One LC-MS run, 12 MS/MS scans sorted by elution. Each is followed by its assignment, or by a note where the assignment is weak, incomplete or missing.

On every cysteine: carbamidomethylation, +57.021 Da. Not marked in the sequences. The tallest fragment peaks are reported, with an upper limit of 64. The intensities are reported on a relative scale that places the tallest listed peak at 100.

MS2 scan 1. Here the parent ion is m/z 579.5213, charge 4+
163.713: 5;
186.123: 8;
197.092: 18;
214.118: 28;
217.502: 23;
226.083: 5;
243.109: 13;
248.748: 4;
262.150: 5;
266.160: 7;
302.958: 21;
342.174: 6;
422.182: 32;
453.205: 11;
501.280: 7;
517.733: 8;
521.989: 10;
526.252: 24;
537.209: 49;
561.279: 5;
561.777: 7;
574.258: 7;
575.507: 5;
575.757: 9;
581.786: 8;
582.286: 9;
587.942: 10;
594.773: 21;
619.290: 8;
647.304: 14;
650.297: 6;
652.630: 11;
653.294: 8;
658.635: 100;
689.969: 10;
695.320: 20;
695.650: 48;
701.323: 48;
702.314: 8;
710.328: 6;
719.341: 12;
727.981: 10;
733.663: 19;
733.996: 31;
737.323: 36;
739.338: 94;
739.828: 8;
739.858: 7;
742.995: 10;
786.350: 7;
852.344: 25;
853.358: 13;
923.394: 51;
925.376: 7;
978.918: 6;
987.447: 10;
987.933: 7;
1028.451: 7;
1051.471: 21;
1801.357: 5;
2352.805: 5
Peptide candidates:
  VNQPDRECKHKADSLDCSR	99%
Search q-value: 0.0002
Source protein: Ribosome biogenesis protein BMS1 homolog (BMS1, Q14692)
Protein's organism: Homo sapiens
Order not shown by the fragments: P4-D5, R6-K9, S18-R19
Identified fragments: y2 262.150; y3 422.182; y4 537.209; y5 650.297; y6 737.323; y7 852.344; y8 923.394; y9 1051.471; y9++ 526.252; y10++ 594.773; y14+++ 587.942; y16++ 987.447; y16+++ 658.635; y17+++ 701.323; y18+++ 739.338; b2 214.118; b3 342.174; y9-NH3++ 517.733; b2-NH3 197.092; a2 186.123; internal-NQ 243.109; internal-KH 266.160; internal-PDRECK 786.350

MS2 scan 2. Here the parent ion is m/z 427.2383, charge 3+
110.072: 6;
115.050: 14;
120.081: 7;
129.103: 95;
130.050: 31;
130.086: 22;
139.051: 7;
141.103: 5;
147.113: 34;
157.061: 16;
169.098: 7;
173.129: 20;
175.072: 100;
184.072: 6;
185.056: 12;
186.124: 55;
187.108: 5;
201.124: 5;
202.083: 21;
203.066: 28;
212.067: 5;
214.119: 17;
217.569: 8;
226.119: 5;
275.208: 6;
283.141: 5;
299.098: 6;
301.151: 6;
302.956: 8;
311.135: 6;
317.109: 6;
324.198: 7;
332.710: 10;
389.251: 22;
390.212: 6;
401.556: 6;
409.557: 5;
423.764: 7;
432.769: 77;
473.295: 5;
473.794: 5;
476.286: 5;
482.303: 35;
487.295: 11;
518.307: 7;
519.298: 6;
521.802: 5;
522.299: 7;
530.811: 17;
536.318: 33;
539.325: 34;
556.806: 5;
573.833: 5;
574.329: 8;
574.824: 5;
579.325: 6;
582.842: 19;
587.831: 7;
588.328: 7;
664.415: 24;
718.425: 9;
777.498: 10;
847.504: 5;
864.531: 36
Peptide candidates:
  DSNVSLKFNKK	99%
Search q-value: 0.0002
Source protein: Histone acetyltransferase KAT6A (KAT6A, Q92794)
Protein's organism: Homo sapiens
Order not shown by the fragments: none
Identified fragments: y1 147.113; y2 275.208; y3 389.251; y4 536.318; y5 664.415; y5++ 332.710; y6 777.498; y7 864.531; y7++ 432.769; y8++ 482.303; y9++ 539.325; y10++ 582.842; b2 203.066; b3 317.109; y1-H2O 129.103; y1-NH3 130.086; y4-H2O 518.307; y4-NH3 519.298; y5-NH3++ 324.198; y7-NH3 847.504; y7-H2O++ 423.764; y8-H2O++ 473.295; y8-NH3++ 473.794; y9-NH3++ 530.811; y10-H2O++ 573.833; y10-NH3++ 574.329; b2-H2O 185.056; b3-H2O 299.098; a2 175.072; internal-VS-H2O 169.098; internal-SL-CO 173.129; internal-SN-H2O 184.072; internal-NV-CO 186.124; internal-VS 187.108; internal-SL 201.124; internal-SN 202.083; internal-NV 214.119; internal-SNV-H2O 283.141; internal-SNV 301.151; internal-KFN 390.212; internal-SLKF 476.286; imm(F) 120.081

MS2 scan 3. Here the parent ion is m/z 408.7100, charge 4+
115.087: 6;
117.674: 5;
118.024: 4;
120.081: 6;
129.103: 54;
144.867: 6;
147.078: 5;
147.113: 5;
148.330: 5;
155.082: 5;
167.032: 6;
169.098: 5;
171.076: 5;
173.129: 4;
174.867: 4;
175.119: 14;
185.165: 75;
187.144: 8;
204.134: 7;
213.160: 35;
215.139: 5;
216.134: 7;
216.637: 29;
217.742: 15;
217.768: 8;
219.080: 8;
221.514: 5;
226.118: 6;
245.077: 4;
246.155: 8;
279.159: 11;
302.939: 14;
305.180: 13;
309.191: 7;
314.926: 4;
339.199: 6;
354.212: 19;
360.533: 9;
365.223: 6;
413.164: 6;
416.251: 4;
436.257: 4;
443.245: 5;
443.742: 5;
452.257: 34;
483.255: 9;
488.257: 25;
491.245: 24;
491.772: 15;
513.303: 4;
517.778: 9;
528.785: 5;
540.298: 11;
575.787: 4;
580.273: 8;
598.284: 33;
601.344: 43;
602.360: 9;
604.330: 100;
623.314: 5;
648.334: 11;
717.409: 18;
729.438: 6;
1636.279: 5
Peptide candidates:
  KGPAEDMSSKLNQAR	99%
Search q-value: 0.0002
Source protein: Cytoskeleton-associated protein 5 (CKAP5, Q14008)
Protein's organism: Homo sapiens
Order not shown by the fragments: K1-A4, N12-Q13
Identified fragments: y1 175.119; y2 246.155; y4 488.257; y5 601.344; y6 729.438; y6++ 365.223; y8++ 452.257; y9++ 517.778; b4 354.212; b5 483.255; b6 598.284; y8-H2O++ 443.245; y8-NH3++ 443.742; b2-NH3 169.098; b6-H2O 580.273; internal-GPA 226.118; internal-SSKL 416.251

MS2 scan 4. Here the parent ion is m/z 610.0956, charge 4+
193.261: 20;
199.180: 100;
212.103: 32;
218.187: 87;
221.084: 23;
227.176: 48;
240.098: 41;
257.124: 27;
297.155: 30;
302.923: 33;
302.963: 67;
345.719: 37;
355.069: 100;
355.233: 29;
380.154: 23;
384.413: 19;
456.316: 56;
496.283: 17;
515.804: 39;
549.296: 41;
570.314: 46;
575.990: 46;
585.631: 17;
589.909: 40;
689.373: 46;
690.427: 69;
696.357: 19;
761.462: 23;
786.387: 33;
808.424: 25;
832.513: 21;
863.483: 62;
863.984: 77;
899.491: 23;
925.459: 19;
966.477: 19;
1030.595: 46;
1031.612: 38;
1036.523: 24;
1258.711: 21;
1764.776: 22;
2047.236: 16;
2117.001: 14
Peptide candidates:
  LLQQGTAPAQAKAEPTAAPHPVLK	90%
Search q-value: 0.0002
Source protein: Transcriptional repressor p66-alpha (GATAD2A, Q86YP4)
Protein's organism: Homo sapiens
Order not shown by the fragments: Q4-A7, P8-E14, P15-A17, P19-H20, P21-K24
Identified fragments: y4 456.316; y6 690.427; y6++ 345.719; y7 761.462; y10 1030.595; y10++ 515.804; y17++ 863.483; y17+++ 575.990; b2 227.176; b3 355.233; a2 199.180; internal-PAQ 297.155; internal-PAQAK 496.283; y17++ M+1 863.984

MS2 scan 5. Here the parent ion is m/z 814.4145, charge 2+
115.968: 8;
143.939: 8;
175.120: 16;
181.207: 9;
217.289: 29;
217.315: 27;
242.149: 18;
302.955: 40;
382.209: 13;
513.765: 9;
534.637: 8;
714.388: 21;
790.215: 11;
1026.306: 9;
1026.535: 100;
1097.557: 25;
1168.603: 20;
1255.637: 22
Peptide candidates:
  LGAMSAAPSQPNSQIR	90%
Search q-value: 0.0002
Source protein: Death-inducer obliterator 1 (DIDO1, Q9BTC0)
Protein's organism: Homo sapiens
Order not shown by the fragments: L1-A3, P8-Q10, P11-I15
Identified fragments: y1 175.120; y6 714.388; y9 1026.535; y9++ 513.765; y10 1097.557; y11 1168.603; y12 1255.637; b3 242.149

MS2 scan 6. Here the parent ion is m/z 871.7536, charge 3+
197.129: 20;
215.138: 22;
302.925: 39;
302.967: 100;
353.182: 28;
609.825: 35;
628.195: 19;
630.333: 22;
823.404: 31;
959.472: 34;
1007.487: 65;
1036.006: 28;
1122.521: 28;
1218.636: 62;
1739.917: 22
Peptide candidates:
  ELQGDGPPSSPTNDPTVKYETQPR	60%
  other	40%
Identified fragments: y10 1218.636; y10++ 609.825; y14++ 823.404; y18++ 1007.487; y19++ 1036.006; b3-H2O 353.182; a2 215.138

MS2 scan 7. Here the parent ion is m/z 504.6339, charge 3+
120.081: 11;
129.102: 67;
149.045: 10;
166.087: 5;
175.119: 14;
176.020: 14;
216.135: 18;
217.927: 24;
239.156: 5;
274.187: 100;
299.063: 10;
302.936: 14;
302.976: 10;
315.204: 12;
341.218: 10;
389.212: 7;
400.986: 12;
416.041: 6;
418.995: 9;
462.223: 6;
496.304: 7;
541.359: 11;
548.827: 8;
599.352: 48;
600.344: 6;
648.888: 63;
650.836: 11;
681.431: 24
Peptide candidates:
  SKVTEEIAIPLRR	90%
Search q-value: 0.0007
Source protein: ATPase family AAA domain-containing protein 5 (ATAD5, Q96QE3)
Protein's organism: Homo sapiens
Order not shown by the fragments: S1-K2, E5-I9, P10-R12
Identified fragments: y1 175.119; y4 541.359; y9++ 548.827; y10++ 599.352; y11++ 648.888; b2 216.135; b3 315.204

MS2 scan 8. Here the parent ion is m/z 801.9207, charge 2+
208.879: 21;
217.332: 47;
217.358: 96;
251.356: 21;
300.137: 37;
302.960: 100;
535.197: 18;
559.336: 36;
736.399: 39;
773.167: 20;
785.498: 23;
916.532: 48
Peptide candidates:
  MPACNIMLLGAQRK	90%
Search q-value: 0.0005
Source protein: U4/U6 small nuclear ribonucleoprotein Prp31 (PRPF31, Q8WWY3)
Protein's organism: Homo sapiens
Order not shown by the fragments: P2-A3, C4-I6, G10-K14
Identified fragments: y5 559.336; y7 785.498; y8 916.532; y13++ 736.399; b3 300.137

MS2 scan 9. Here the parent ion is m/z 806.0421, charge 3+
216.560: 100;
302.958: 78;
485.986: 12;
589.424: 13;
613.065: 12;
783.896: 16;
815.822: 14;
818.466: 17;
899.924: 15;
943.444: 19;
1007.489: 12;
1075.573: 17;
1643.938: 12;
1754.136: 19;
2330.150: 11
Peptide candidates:
  SEWQSMTQESFQESSVKELR	90%
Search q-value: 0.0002
Source protein: SUN domain-containing protein 2 (SUN2, Q9UH99)
Protein's organism: Homo sapiens
Order not shown by the fragments: S1-W3, M6-T7, Q8-F11, Q12-E13, S14-R20
Identified fragments: y7 818.466; y9 1075.573; y13++ 783.896; y15++ 899.924; y16++ 943.444; y17++ 1007.489

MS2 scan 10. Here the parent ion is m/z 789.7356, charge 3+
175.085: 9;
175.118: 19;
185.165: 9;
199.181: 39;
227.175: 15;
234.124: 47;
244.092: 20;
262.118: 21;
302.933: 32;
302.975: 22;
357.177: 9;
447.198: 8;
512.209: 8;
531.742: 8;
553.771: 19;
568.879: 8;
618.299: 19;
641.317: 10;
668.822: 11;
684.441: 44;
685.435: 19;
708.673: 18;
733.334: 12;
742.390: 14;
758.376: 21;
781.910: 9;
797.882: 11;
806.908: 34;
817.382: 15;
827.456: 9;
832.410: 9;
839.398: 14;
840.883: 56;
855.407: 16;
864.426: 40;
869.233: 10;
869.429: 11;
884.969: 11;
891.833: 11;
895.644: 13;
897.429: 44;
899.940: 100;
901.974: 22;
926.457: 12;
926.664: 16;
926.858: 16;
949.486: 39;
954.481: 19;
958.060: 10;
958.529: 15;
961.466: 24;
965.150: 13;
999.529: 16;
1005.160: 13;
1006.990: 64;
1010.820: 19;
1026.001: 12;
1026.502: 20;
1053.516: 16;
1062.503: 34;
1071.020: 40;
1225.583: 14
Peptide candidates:
  ILQDVADEEIAALPRDSCPVR	99%
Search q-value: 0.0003
Source protein: Small ribosomal subunit protein uS14m (MRPS14, O60783)
Protein's organism: Homo sapiens
Order not shown by the fragments: E9-R15, S17-V20
Identified fragments: y1 175.118; y5 618.299; y6 733.334; y13++ 742.390; y14++ 806.908; y15++ 864.426; y16++ 899.940; y17++ 949.486; y18++ 1006.990; y19++ 1071.020; b2 227.175; y15-H2O++ 855.407; y19-NH3++ 1062.503; a2 199.181; internal-LQD 357.177

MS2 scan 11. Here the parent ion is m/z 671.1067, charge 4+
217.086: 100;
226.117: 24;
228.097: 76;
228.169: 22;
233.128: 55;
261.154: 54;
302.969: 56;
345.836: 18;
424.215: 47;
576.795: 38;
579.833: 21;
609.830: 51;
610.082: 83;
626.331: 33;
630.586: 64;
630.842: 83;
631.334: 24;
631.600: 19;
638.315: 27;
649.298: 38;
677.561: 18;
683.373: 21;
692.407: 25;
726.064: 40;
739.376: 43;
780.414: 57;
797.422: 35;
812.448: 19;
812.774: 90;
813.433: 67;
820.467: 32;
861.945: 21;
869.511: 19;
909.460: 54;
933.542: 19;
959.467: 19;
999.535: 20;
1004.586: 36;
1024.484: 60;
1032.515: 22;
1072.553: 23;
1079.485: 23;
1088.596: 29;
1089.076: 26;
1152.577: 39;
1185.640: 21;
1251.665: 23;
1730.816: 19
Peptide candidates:
  GSTPYGGVKLEDLIVKDGLTDVYNK	90%
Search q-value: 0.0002
Source protein: Acetyl-CoA acetyltransferase, mitochondrial (ACAT1, P24752)
Protein's organism: Homo sapiens
Order not shown by the fragments: G1-T3, G6-I14, G18-L19, D21-V22, N24-K25
Identified fragments: y2 261.154; y3 424.215; y5 638.315; y6 739.376; y8 909.460; y9 1024.484; y10 1152.577; y10++ 576.795; y11 1251.665; y11++ 626.331; y20++ 1088.596; y20+++ 726.064; y21+++ 780.414; y22+++ 812.774; y22++++ 609.830; b3-H2O 228.097; b16-H2O++ 820.467; internal-VK 228.169; y22++++ M+1 610.082

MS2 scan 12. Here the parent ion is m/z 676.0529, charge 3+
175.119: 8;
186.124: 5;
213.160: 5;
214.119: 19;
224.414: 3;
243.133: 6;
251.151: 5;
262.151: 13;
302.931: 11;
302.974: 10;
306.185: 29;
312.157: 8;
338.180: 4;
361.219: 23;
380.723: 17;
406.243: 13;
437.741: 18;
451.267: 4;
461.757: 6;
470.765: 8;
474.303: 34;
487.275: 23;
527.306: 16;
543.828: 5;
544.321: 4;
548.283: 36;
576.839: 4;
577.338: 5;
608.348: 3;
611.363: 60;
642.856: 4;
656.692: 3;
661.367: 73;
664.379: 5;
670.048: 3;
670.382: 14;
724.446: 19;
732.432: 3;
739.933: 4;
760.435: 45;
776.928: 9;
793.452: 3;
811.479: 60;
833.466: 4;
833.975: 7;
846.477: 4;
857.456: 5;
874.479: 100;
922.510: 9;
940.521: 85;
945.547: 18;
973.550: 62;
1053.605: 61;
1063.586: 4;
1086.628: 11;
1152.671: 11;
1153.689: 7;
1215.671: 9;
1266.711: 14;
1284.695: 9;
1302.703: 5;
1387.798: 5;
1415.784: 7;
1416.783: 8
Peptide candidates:
  RIYDIVNVLESLHLVSR	99%
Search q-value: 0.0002
Source protein: Transcription factor E2F7 (E2F7, Q96AV8)
Protein's organism: Homo sapiens
Order not shown by the fragments: R1-D4
Identified fragments: y1 175.119; y2 262.151; y3 361.219; y4 474.303; y5 611.363; y5++ 306.185; y6 724.446; y7 811.479; y7++ 406.243; y8 940.521; y8++ 470.765; y9 1053.605; y9++ 527.306; y10 1152.671; y10++ 576.839; y11 1266.711; y13++ 739.933; b4 548.283; b5 661.367; b6 760.435; b6++ 380.723; b7 874.479; b7++ 437.741; b8 973.550; b8++ 487.275; b9 1086.628; b10 1215.671; b11 1302.703; b12 1415.784; b13++ 776.928; b14++ 833.466; y8-H2O 922.510; y8-H2O++ 461.757; b7-NH3 857.456; b11-H2O 1284.695; b11-H2O++ 642.856; a7 846.477; a8 945.547; a12 1387.798; prec-H2O+++ 670.048; prec-NH3+++ 670.382; internal-VN-CO 186.124; internal-IV 213.160; internal-VN 214.119; internal-LE 243.133; internal-LH 251.151; internal-SLH 338.180; internal-SLHL 451.267; y10++ M+1 577.338; b14++ M+1 833.975; b12 M+1 1416.783

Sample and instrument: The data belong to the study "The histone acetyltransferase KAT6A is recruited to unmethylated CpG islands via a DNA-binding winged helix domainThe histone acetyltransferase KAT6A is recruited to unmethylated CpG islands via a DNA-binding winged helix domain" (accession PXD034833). The sample material stems from Homo sapiens. Sample conditions: strain: HEK293; material: cells; extract: FLAG immunoprecipitation. Protease: trypsin. Acquisition details: instrument Q Exactive HF, fragmentation HCD.